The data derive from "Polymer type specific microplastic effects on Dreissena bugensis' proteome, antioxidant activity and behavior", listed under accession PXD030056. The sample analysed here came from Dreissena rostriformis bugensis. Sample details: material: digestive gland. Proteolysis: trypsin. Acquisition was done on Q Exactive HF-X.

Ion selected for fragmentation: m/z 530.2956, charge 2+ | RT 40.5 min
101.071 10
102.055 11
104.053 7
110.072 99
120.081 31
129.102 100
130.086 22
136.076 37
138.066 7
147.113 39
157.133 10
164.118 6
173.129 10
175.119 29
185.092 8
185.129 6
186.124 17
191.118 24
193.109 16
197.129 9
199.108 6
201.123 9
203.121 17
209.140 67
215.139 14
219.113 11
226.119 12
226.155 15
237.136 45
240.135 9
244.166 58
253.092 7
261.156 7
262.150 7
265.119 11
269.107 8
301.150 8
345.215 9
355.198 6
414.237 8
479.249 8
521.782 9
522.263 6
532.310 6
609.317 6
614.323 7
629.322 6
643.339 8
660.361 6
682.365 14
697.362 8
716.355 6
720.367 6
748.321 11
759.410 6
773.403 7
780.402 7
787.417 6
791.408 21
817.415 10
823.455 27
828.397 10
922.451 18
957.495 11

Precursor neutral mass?
The m/z less the proton mass (1.00728), all multiplied by 2, is 1058.577 Da.

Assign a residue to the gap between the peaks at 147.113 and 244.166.
The gap amounts to 97.053; the matching residue is proline (P) at residue mass 97.053.

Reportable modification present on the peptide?
No modification to report.

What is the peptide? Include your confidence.
HVTLYTTPK [99%]

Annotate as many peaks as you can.
imm. H: 110.07
y1-H2O: 129.10
y1-NH3: 130.09
imm. Y: 136.08
y1: 147.11
int VT-CO: 173.13
int TL-H2O: 197.13
int TP: 199.11
int VT: 201.12
a2: 209.14
int TL: 215.14
y2-H2O: 226.16
b2: 237.14
y2: 244.17
int YT: 265.12
y3: 345.22
int TLYT: 479.25
precursor-NH3^2: 521.78
y5: 609.32
b5: 614.32
b6-H2O: 697.36
y7: 823.46